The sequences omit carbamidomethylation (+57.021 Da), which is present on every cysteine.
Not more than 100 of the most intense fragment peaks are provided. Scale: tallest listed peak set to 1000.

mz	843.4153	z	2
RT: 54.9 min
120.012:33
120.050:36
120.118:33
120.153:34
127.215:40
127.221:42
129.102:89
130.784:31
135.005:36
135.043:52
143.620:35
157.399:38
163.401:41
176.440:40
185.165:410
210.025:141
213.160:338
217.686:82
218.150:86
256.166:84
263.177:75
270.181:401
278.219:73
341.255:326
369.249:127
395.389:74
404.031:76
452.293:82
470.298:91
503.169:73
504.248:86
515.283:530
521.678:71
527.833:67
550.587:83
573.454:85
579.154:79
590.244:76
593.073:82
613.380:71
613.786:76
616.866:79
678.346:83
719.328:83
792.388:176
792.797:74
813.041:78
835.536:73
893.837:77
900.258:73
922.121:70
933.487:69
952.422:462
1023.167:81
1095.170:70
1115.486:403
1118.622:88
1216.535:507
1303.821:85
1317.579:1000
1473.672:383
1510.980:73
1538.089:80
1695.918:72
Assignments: 218.150: y2 +AK | 515.283: y5 +PEA | 678.346: y6 +Y | 792.388: y7 +N | 952.422: y8 +C | 1115.486: y9 +Y | 1216.535: y10 +T | 1317.579: y11 +T | 1473.672: y13 +GV | 213.160: b2 +LV | 270.181: b3 +G | 369.249: b4 +V | 470.298: b5 +T | 129.102: y1-H2O | 452.293: b5-H2O | 185.165: a2 | 341.255: a4 | 256.166: VGV internal
Proposed sequence: LVGVTTYCNYPEAAK [very high, 99%]
Monoisotopic mass: 1684.8131 Da
Explained intensity: 64%
Cleavages seen: 10 of 14
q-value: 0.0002
Measured neutral mass: 1684.816 Da
Order taken from the database: L1-V2, P11-A13, A14-K15

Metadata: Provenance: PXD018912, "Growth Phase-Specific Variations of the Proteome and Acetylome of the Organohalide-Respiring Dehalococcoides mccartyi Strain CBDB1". Biological source: Dehalococcoides mccartyi CBDB1. Experimental condition: strain: CBDB1; material: cells; medium: carbonate-buffered synthetic medium with acetate, hydrogen and 1,2,3-trichlorobenzene. Digestion: trypsin.